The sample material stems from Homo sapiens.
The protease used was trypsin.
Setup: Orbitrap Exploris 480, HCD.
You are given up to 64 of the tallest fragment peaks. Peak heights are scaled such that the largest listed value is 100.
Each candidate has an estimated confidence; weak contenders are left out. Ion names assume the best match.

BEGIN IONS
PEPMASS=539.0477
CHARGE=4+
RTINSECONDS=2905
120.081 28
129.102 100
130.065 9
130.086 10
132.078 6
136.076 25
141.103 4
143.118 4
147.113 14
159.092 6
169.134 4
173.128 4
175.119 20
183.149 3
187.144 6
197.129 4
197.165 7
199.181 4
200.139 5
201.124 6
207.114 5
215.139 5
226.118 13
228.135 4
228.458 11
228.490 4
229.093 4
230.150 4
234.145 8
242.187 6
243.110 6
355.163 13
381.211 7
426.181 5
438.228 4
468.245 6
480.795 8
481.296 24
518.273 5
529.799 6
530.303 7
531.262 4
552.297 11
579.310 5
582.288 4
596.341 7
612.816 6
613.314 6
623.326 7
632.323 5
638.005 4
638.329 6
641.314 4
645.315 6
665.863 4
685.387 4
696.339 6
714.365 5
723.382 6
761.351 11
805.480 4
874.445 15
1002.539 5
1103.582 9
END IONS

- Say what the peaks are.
  imm. F (120.081) | y1-H2O (129.102) | y1-NH3 (130.086) | y1 (147.113) | y2 (234.145) | b2 (242.187) | internal-PQE (355.163) | y3 (381.211) | internal-IPQE (468.245) | y4 (518.273) | y9++ (552.297) | b5-NH3 (579.310) | internal-PQELN (582.288) | b5 (596.341) | y16+++ (638.005) | y11++ (665.863) | y12-NH3++ (714.365) | y7 (874.445) | y8 (1002.539) | y9 (1103.582)

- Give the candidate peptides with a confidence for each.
  KIPQELNNITKLNEHFSK (99%)

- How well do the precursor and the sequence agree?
  From the calculated m/z, 539.0483, an error of -1.1 ppm follows.